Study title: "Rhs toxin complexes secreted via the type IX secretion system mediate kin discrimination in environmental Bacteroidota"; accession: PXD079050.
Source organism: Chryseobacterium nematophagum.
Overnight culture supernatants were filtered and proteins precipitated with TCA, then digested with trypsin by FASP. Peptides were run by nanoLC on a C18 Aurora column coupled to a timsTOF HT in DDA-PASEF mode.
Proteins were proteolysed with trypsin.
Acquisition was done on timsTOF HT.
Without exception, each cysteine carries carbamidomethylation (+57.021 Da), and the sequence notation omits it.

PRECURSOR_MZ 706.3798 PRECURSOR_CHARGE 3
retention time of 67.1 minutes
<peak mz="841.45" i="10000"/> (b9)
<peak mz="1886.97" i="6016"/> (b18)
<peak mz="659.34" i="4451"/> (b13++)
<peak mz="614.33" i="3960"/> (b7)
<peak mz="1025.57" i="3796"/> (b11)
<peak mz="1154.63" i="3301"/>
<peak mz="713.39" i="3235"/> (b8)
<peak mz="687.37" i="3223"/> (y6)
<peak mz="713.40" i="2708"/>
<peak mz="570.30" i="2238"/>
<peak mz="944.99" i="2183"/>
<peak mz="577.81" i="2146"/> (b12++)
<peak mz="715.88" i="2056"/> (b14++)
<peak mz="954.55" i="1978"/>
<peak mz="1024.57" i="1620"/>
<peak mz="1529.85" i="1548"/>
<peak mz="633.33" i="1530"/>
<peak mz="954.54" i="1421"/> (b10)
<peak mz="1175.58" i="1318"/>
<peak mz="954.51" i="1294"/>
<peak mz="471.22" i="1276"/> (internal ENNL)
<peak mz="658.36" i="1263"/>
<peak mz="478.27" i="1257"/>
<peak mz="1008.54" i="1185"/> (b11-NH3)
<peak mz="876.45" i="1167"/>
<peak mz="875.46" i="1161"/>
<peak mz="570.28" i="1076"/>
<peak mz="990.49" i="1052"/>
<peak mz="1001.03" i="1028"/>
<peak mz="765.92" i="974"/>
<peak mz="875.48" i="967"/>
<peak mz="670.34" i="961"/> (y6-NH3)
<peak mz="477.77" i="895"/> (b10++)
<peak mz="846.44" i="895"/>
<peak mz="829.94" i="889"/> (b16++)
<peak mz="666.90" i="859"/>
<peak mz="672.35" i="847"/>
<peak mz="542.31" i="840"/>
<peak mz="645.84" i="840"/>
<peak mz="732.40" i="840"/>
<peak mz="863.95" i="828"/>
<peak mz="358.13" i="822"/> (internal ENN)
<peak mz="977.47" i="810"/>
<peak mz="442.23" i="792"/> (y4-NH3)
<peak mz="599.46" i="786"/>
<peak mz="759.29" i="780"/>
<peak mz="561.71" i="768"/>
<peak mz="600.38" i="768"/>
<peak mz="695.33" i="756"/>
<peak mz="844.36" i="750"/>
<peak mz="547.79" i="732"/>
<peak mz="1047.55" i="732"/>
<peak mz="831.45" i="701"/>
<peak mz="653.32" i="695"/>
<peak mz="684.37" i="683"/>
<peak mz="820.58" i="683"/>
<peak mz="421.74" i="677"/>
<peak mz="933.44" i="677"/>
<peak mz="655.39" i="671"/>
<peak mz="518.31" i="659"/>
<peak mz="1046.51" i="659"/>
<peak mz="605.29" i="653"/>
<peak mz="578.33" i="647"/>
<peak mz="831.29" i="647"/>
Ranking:
1. KGAATNAVQIAEYIVENNLV [99%]
Mods: none
Molecular formula: C93H153N25O31
Error: +0.5 ppm
Intensity explained: 48%
Organism: Chryseobacterium nematophagum